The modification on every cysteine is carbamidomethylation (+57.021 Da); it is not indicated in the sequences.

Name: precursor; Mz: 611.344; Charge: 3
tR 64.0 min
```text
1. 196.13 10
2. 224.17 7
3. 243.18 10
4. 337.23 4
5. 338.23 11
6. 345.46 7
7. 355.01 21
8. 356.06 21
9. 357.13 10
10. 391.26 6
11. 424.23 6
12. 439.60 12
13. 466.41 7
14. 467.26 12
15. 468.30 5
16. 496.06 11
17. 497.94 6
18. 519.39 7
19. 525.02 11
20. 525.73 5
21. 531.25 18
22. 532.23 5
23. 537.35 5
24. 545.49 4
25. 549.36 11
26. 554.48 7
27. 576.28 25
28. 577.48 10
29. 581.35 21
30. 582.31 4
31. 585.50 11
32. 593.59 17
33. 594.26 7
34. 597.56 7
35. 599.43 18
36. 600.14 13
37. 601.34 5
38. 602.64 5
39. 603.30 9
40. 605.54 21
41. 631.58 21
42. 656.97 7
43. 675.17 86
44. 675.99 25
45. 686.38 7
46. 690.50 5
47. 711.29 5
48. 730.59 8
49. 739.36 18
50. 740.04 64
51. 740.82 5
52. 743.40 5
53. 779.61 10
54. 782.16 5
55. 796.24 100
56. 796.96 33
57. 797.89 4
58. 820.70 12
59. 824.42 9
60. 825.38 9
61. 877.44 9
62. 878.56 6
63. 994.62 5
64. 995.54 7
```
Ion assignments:
| m/z | ion |
|---|---|
| 796.24 | y15++ |
| 675.17 | y13++ |
| 576.28 | y5 |
| 605.54 | p-H2O+++ |
| 631.58 | y12++ |
| 531.25 | y15+++ |
| 739.36 | y14++ |
| 439.60 | y8++ |
| 467.26 | b4-NH3 |
| 496.06 | y9++ |
| 338.23 | b3-NH3 |
| 196.13 | y3++ |
| 824.42 | b8-H2O |
| 877.44 | y8 |
| 730.59 | y14-H2O++ |
| 995.54 | b10-NH3 |
| 224.17 | b2-H2O |
| 519.39 | y4 |
| 391.26 | y3 |
| 878.56 | y8 13C |
| 994.62 | b10-H2O |
| 711.29 | b7-H2O |
| 337.23 | b3-H2O |
Best hit: QILESTGLLGMIGKSER, very strong
Modified residues: none
Calculated mass: 1830.9873 Da
Cleavages seen: 9 of 16
Precursor neutral mass: 1831.010 Da
Residues whose order the peaks leave open: Q1-I2, T6-L8, G10-I12, S15-R17

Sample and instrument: Experimental condition: organism: Azotobacter chroococcum; strain: NCIMB 8003; material: cells. The protein sample was treated with trypsin for digestion. How were the spectra acquired? On Orbitrap Fusion, using CID. Fragments were measured at unit resolution, so match them within 0.5 m/z.